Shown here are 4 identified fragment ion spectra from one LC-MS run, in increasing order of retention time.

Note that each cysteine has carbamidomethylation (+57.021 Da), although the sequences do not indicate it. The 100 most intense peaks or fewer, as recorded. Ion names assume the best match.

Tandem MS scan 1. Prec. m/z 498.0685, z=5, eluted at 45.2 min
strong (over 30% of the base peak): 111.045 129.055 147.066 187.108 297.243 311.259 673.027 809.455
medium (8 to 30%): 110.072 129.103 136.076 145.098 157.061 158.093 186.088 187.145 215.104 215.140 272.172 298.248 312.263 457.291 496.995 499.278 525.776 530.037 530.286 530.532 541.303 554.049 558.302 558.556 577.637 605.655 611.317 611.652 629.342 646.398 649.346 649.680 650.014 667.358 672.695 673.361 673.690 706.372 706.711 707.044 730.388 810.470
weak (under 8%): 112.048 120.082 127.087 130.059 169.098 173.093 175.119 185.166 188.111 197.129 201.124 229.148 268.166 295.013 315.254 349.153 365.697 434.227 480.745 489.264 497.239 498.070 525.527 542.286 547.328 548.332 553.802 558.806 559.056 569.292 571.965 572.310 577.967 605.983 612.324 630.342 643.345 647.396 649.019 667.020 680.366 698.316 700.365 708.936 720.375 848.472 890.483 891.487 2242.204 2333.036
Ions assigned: [(175.119, "y1"), (272.172, "y2"), (457.291, "y4"), (229.148, "y4(2+)"), (572.310, "y5"), (629.342, "y6"), (730.388, "y7"), (365.697, "y7(2+)"), (434.227, "y8(2+)"), (577.637, "y15(3+)"), (611.317, "y16(3+)"), (649.019, "y17(3+)"), (672.695, "y18(3+)"), (706.372, "y19(3+)"), (542.286, "b5"), (158.093, "y1-17"), (525.776, "y10-17(2+)"), (569.292, "y11-17(2+)"), (110.072, "immonium H"), (577.967, "y15(3+) iso1"), (611.652, "y16(3+) iso1"), (630.342, "y6 iso1"), (673.027, "y18(3+) iso1"), (673.361, "y18(3+) iso2"), (673.690, "y18(3+) iso3"), (706.711, "y19(3+) iso1"), (707.044, "y19(3+) iso2")]
Candidates:
1. (ac)-DVITALTHRPWSLSHTGDGKPR (confidence 0.90)

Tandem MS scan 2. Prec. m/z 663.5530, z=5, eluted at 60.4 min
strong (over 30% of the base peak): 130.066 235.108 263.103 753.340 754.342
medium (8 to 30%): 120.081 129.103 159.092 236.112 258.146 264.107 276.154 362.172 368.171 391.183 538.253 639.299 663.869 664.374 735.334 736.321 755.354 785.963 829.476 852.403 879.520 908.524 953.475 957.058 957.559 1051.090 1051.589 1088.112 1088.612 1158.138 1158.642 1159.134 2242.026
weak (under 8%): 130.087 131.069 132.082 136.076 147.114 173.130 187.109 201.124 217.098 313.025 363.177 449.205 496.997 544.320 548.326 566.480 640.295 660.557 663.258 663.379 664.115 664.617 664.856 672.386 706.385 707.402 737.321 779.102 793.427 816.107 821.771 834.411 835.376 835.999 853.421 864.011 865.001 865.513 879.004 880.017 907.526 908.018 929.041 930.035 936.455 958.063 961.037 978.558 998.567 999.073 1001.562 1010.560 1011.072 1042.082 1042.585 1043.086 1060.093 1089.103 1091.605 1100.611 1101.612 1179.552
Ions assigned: [(147.114, "y1"), (276.154, "y2"), (391.183, "y3"), (538.253, "y4"), (639.299, "y5"), (753.340, "y6"), (852.403, "y7"), (953.475, "y8"), (263.103, "b2"), (362.172, "b3"), (449.205, "b4"), (1088.112, "b20(2+)"), (129.103, "y1-18"), (130.087, "y1-17"), (258.146, "y2-18"), (130.066, "y2-17(2+)"), (735.334, "y6-18"), (736.321, "y6-17"), (368.171, "y6-18(2+)"), (834.411, "y7-18"), (835.376, "y7-17"), (1179.552, "y10-17"), (1001.562, "b18-17(2+)"), (1051.090, "b19-17(2+)"), (235.108, "a2"), (173.130, "internal-TV-28"), (187.109, "internal-VS"), (201.124, "internal-TV"), (120.081, "immonium F"), (136.076, "immonium Y"), (159.092, "immonium W"), (236.112, "a2 iso1"), (264.107, "b2 iso1"), (363.177, "b3 iso1"), (737.321, "y6-17 iso1"), (754.342, "y6 iso1"), (1051.589, "b19-17(2+) iso1"), (1088.612, "b20(2+) iso1")]
Candidates:
1. DFVSPAYLKKWSAKGIQVVGWTVNTFDEK (confidence 0.90)

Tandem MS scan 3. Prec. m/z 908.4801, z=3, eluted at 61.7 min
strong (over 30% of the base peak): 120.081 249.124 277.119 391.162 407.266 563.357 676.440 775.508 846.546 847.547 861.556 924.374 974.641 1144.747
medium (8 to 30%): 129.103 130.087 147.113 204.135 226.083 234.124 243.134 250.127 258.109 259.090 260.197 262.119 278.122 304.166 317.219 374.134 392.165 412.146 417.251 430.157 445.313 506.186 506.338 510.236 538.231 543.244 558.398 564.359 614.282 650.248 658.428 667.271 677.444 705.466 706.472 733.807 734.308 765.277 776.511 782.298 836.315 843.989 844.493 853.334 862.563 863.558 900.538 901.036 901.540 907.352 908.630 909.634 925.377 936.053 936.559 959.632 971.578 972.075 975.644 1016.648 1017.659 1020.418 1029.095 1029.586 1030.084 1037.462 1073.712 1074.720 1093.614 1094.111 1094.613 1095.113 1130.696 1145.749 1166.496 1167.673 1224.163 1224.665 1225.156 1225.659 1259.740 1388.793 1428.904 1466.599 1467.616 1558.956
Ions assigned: [(147.113, "y1"), (204.135, "y2"), (317.219, "y3"), (445.313, "y4"), (558.398, "y5"), (705.466, "y6"), (861.556, "y8"), (974.641, "y9"), (1073.712, "y10"), (1144.747, "y11"), (1428.904, "y14"), (843.989, "y16(2+)"), (900.538, "y17(2+)"), (936.053, "y18(2+)"), (971.578, "y19(2+)"), (1029.095, "y20(2+)"), (1093.614, "y21(2+)"), (1224.163, "y23(2+)"), (277.119, "b2"), (391.162, "b3"), (538.231, "b4"), (667.271, "b5"), (782.298, "b6"), (853.334, "b7"), (924.374, "b8"), (1037.462, "b9"), (1166.496, "b10"), (1466.599, "b13"), (129.103, "y1-18"), (130.087, "y1-17"), (374.134, "b3-17"), (650.248, "b5-17"), (765.277, "b6-17"), (836.315, "b7-17"), (249.124, "a2"), (510.236, "a4"), (234.124, "internal-NF-28"), (243.134, "internal-LE"), (258.109, "internal-DAA"), (259.090, "internal-EE"), (262.119, "internal-NF"), (304.166, "internal-GVF"), (417.251, "internal-IGVF"), (430.157, "internal-EENG"), (506.186, "internal-NFED"), (120.081, "immonium F"), (250.127, "a2 iso1"), (278.122, "b2 iso1"), (392.165, "b3 iso1"), (706.472, "y6 iso1"), (844.493, "y16(2+) iso1"), (862.563, "y8 iso1"), (901.036, "y17(2+) iso1"), (901.540, "y17(2+) iso2"), (925.377, "b8 iso1"), (936.559, "y18(2+) iso1"), (972.075, "y19(2+) iso1"), (975.644, "y9 iso1"), (1074.720, "y10 iso1"), (1094.111, "y21(2+) iso1"), (1094.613, "y21(2+) iso2"), (1095.113, "y21(2+) iso3"), (1145.749, "y11 iso1"), (1224.665, "y23(2+) iso1"), (1225.156, "y23(2+) iso2"), (1225.659, "y23(2+) iso3")]
Candidates:
1. FENFEDAALEENGLAVIGVFLKLGK (confidence 0.99)

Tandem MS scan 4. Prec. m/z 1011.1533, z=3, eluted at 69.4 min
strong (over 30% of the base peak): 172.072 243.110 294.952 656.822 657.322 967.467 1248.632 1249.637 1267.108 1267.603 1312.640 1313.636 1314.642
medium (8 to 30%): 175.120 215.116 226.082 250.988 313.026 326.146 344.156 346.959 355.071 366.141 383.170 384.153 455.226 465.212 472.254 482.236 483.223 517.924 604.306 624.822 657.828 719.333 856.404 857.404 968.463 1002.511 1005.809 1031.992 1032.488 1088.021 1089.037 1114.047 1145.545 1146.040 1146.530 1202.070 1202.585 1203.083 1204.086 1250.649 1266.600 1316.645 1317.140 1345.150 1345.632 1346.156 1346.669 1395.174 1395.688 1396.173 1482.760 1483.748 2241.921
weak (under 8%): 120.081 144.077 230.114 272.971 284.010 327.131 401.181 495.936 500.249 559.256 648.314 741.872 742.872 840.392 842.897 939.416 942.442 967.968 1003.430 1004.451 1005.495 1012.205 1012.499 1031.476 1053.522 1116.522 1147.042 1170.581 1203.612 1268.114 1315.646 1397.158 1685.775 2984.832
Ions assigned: [(175.120, "y1"), (604.306, "y5"), (719.333, "y6"), (856.404, "y7"), (1003.430, "y8"), (1116.522, "y9"), (1312.640, "y11"), (656.822, "y11(2+)"), (1482.760, "y13"), (741.872, "y13(2+)"), (842.897, "y15(2+)"), (1031.476, "y18(2+)"), (1088.021, "y19(2+)"), (1145.545, "y20(2+)"), (1202.070, "y21(2+)"), (1266.600, "y22(2+)"), (1395.174, "y25(2+)"), (172.072, "b2"), (243.110, "b3"), (344.156, "b4"), (401.181, "b5"), (500.249, "b6"), (472.254, "y4-18"), (1248.632, "y11-64"), (624.822, "y11-64(2+)"), (648.314, "y11-17(2+)"), (226.082, "b3-17"), (326.146, "b4-18"), (327.131, "b4-17"), (383.170, "b5-18"), (384.153, "b5-17"), (482.236, "b6-18"), (483.223, "b6-17"), (840.392, "b9-17"), (144.077, "a2"), (215.116, "a3"), (1005.495, "precursor-17(3+)"), (230.114, "internal-GAT"), (120.081, "immonium F"), (657.322, "y11(2+) iso1"), (657.828, "y11(2+) iso2"), (857.404, "y7 iso1"), (1146.040, "y20(2+) iso1"), (1249.637, "y11-64 iso1"), (1250.649, "y11-64 iso2"), (1267.108, "y22(2+) iso1"), (1267.603, "y22(2+) iso2"), (1268.114, "y22(2+) iso3"), (1313.636, "y11 iso1"), (1314.642, "y11 iso2"), (1315.646, "y11 iso3")]
Candidates:
1. NGATGVELDIEFTSDGIPVLM(ox)HDNTVDR (confidence 0.99)

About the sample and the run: organism=Homo sapiens. Protein digestion was performed with trypsin. MS2 fragmentation method: HCD.